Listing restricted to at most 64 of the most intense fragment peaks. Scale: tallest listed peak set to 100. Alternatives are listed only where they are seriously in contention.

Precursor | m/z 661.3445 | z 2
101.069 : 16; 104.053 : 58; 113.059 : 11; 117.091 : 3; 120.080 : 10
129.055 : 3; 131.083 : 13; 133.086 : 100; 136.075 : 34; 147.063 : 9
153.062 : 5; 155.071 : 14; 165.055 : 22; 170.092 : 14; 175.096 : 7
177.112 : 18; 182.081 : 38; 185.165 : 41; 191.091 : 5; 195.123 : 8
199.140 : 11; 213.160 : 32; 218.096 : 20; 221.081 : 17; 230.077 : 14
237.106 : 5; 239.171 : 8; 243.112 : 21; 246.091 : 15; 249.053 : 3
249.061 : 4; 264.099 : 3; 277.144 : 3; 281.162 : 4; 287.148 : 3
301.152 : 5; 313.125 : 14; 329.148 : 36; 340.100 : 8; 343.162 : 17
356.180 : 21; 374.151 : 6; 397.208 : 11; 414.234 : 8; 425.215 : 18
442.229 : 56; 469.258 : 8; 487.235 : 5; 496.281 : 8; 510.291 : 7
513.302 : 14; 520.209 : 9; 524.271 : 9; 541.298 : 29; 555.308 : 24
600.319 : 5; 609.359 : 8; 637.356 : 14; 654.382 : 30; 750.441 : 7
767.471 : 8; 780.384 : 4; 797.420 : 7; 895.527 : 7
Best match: VLNDVLLQNMY (99%)
PTMs: none; Molecular formula: C59H96N14O18S; Mass error: -0.2 ppm; Intensity explained: 47%; Bond coverage: 8 of 10; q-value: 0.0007; Observed mass: 1320.674 Da; Cleavage: one end was not made by the enzyme
Ion assignments:
y1 182.081
y2 313.125
b2 213.160
b4 442.229
b5 541.298
b6 654.382
b7 767.471
b8 895.527
b5-17 524.271
b6-17 637.356
b7-17 750.441
a2 185.165
a4 414.234
a5 513.302
internal NDV 329.148
internal LND 343.162
internal QNM 374.151
internal LQNM 487.235
Imm-M 104.053
Imm-Y 136.075

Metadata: Biological source: Arabidopsis thaliana. Sample details: extract: anti-GFP immunoprecipitation. Protease: trypsin. The mass spectrometer used for acquisition was Orbitrap Exploris 480.